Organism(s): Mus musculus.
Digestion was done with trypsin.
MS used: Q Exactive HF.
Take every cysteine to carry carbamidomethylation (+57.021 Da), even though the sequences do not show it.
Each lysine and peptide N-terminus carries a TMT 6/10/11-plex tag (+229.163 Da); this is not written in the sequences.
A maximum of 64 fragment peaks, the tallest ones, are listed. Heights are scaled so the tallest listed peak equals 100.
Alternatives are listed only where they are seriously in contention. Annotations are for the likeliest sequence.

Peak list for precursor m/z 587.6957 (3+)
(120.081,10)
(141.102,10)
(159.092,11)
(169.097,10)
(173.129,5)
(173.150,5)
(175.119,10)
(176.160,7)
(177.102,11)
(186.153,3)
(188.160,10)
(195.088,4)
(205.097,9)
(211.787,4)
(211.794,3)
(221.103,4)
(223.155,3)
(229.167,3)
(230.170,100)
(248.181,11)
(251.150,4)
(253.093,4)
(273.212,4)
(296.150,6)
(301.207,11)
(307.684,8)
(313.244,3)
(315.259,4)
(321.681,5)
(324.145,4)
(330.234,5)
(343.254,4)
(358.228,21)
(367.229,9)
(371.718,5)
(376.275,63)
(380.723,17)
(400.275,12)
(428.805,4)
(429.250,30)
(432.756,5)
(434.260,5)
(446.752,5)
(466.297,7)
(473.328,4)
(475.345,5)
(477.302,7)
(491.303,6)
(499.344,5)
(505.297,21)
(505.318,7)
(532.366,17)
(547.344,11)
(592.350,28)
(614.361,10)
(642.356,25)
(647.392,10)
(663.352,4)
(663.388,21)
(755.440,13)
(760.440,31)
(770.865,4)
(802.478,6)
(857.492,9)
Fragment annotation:
376.28,y1
491.30,y2
663.35,y4
301.21,b1
400.28,b2
499.34,b3
428.81,b4(2+)
273.21,a1
230.17,cleaved tag
Top candidate: AVVKLEGDN(+0.98)K
Est. probability: 99%
Competing matches: -
PTMs: deamidation on N9 | Precursor mass error: +0.0 ppm | Share of listed intensity explained: 29% | Backbone bonds with an ion: 7 of 9 | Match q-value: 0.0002 | Species: Mus musculus | Observed mass: 1760.065 Da